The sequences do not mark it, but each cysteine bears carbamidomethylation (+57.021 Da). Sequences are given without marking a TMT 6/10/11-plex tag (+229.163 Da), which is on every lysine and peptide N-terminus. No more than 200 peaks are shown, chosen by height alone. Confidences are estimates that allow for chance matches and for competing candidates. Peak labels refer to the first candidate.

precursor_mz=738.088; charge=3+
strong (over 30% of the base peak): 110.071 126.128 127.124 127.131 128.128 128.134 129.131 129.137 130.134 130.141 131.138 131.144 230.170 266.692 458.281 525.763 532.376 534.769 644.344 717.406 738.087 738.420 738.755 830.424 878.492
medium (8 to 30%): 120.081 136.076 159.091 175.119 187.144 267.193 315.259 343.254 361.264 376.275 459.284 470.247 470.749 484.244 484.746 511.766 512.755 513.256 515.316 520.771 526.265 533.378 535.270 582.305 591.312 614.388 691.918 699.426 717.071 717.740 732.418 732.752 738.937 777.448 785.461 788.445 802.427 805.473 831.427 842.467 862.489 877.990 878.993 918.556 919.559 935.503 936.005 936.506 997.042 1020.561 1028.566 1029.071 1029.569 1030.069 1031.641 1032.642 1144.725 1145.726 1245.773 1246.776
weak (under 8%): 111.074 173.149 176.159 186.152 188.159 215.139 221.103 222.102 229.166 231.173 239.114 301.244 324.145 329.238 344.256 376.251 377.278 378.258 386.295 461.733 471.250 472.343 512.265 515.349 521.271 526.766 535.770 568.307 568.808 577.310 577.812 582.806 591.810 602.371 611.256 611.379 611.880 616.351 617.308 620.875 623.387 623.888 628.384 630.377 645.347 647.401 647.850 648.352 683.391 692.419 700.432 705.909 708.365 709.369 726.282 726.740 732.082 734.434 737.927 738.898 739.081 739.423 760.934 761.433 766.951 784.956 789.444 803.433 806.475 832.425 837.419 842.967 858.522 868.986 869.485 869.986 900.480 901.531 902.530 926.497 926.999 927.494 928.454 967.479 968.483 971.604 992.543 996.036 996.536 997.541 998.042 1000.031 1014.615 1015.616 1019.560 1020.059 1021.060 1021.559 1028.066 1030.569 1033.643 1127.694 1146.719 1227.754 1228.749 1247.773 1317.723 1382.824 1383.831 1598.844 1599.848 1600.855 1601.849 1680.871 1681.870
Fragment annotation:
* 175.119 = y1
* 532.376 = y2
* 266.692 = y2^2
* 647.401 = y3
* 734.434 = y4
* 805.473 = y5
* 918.556 = y6
* 1031.641 = y7
* 1144.725 = y8
* 1245.773 = y9
* 623.387 = y9^2
* 1382.824 = y10
* 691.918 = y10^2
* 784.956 = y11^2
* 877.990 = y13^2
* 935.503 = y14^2
* 343.254 = b1
* 458.281 = b2
* 644.344 = b4
* 830.424 = b5
* 967.479 = b6
* 484.244 = b6^2
* 534.769 = b7^2
* 591.312 = b8^2
* 647.850 = b9^2
* 1680.871 = b13
* 515.349 = y2-17
* 630.377 = y3-17
* 788.445 = y5-17
* 901.531 = y6-17
* 1014.615 = y7-17
* 1127.694 = y8-17
* 1227.754 = y9-18
* 1228.749 = y9-17
* 614.388 = y9-18^2
* 868.986 = y13-18^2
* 869.485 = y13-17^2
* 926.497 = y14-18^2
* 525.763 = b7-18^2
* 582.305 = b8-18^2
* 315.259 = a1
* 616.351 = a4
* 802.427 = a5
* 732.082 = parent-18^3
* 732.418 = parent-17^3
* 738.087 = parent^3
* 187.144 = TI-28 internal
* 215.139 = TI internal
* 221.103 = HT-18 internal
* 239.114 = HT internal
* 324.145 = WH internal
* 110.071 = imm H
* 159.091 = imm W
* 230.170 = tag ion
* 126.128 = reporter ion
* 127.124 = reporter ion
* 127.131 = reporter ion
* 128.128 = reporter ion
* 128.134 = reporter ion
* 129.131 = reporter ion
* 129.137 = reporter ion
* 130.134 = reporter ion
* 130.141 = reporter ion
* 131.138 = reporter ion
* 131.144 = reporter ion
* 111.074 = imm H isotope
* 231.173 = tag ion isotope
* 267.193 = y2^2 isotope
* 344.256 = b1 isotope
* 459.284 = b2 isotope
* 484.746 = b6^2 isotope
* 526.265 = b7-18^2 isotope
* 526.766 = b7-18^2 2nd isotope
* 533.378 = y2 isotope
* 535.270 = b7^2 isotope
* 535.770 = b7^2 2nd isotope
* 582.806 = b8-18^2 isotope
* 591.810 = b8^2 isotope
* 623.888 = y9^2 isotope
* 645.347 = b4 isotope
* 648.352 = b9^2 isotope
* 692.419 = y10^2 isotope
* 732.752 = parent-17^3 isotope
* 738.420 = parent^3 isotope
* 738.755 = parent^3 2nd isotope
* 785.461 = y11^2 isotope
* 789.444 = y5-17 isotope
* 803.433 = a5 isotope
* 806.475 = y5 isotope
* 831.427 = b5 isotope
* 832.425 = b5 2nd isotope
* 869.986 = y13-17^2 isotope
* 878.492 = y13^2 isotope
* 878.993 = y13^2 2nd isotope
* 902.530 = y6-17 isotope
* 919.559 = y6 isotope
* 926.999 = y14-18^2 isotope
* 927.494 = y14-18^2 2nd isotope
* 936.005 = y14^2 isotope
* 936.506 = y14^2 2nd isotope
* 968.483 = b6 isotope
* 1015.616 = y7-17 isotope
* 1032.642 = y7 isotope
* 1033.643 = y7 2nd isotope
* 1145.726 = y8 isotope
* 1246.776 = y9 isotope
* 1247.773 = y9 2nd isotope
* 1383.831 = y10 isotope
* 1681.870 = b13 isotope
Call: IN[+0.9840]GEWHTIILASDKR - 0.99
Modifications: deamidation on N2; Molecular formula: C94[13C]8H164N24[15N]2O28; Theoretical neutral mass: 2211.2417 Da; Matched intensity: 77%; Backbone bonds with an ion: 13 of 14

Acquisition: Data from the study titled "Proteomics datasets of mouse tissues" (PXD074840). Species of origin: Mus musculus. Sample details: strain: C57BL/6N; sex: male and female mixed in TMT set. Peptides were generated by digestion with trypsin. Note that the data were acquired on Orbitrap Exploris 240 with HCD fragmentation.